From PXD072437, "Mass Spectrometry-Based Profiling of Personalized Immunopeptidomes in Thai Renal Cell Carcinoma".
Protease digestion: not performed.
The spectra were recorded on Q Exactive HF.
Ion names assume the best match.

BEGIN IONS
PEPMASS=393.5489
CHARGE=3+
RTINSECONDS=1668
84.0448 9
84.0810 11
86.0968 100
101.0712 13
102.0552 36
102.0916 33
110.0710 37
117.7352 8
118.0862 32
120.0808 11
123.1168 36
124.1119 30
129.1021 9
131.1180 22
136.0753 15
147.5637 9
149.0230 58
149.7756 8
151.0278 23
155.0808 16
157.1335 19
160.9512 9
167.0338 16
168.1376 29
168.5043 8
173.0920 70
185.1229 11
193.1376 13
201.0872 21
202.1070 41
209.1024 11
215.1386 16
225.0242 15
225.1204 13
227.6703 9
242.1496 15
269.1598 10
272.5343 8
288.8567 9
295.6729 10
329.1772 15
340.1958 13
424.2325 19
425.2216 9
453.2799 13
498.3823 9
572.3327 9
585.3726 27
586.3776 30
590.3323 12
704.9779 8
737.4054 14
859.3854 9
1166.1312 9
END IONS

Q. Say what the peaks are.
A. [(86.0968, "immonium L/I"), (173.0920, "a2"), (110.0710, "immonium H"), (102.0552, "immonium E"), (201.0872, "b2"), (737.4054, "y6"), (340.1958, "y3"), (453.2799, "y4"), (101.0712, "immonium Q"), (590.3323, "y5"), (120.0808, "immonium F"), (269.1598, "y2"), (295.6729, "y5++"), (84.0448, "immonium E-H2O")]

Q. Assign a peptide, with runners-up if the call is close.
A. AEIQFHIAHL
Match probability: 0.99